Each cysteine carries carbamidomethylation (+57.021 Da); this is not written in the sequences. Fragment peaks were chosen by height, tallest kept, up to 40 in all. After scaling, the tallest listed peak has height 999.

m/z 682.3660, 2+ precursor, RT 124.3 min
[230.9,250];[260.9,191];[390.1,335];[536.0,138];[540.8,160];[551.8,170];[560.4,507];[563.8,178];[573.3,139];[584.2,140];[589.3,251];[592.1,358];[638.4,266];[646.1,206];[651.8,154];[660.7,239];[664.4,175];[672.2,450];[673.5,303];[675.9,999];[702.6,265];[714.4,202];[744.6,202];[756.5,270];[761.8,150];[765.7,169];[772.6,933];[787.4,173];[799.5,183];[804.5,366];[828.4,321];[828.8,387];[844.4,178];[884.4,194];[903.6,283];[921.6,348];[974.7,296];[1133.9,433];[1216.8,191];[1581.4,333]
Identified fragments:
390.1	y(4)
560.4	y(6)
772.6	y(8)
1133.9	y(11)
592.1	b(5)
804.5	b(7)
903.6	b(8)
974.7	b(9)
Hits:
* TEFDVVLVAAGDK: 99%
Elemental formula: C61H98N14O21
Monoisotopic mass: 1362.7031 Da
Neutral mass: 1362.717 Da
Order not shown by the fragments: T1-E2, F3-V5, V6-L7, A10-K13

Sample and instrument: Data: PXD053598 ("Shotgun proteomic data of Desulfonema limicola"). The sample was taken from Desulfonema limicola str. Jadebusen. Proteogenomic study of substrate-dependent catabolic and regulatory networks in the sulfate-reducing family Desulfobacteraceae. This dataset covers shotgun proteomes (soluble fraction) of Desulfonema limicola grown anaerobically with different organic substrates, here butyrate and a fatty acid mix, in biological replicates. Cell pellets lysed in urea/thiourea buffer, reduced, alkylated, trypsin in-solution digest; 1 µg peptides on nanoRSLC trap plus 25 cm C18 column, 240-min gradient, captive spray ESI positive, amaZon speed ETD ion trap, top-20 MS/MS. Enzyme used for proteolysis: trypsin. Instrument for these spectra: Bruker Daltonics amaZon series. Low-resolution MS/MS; allow 0.5 m/z on fragment masses.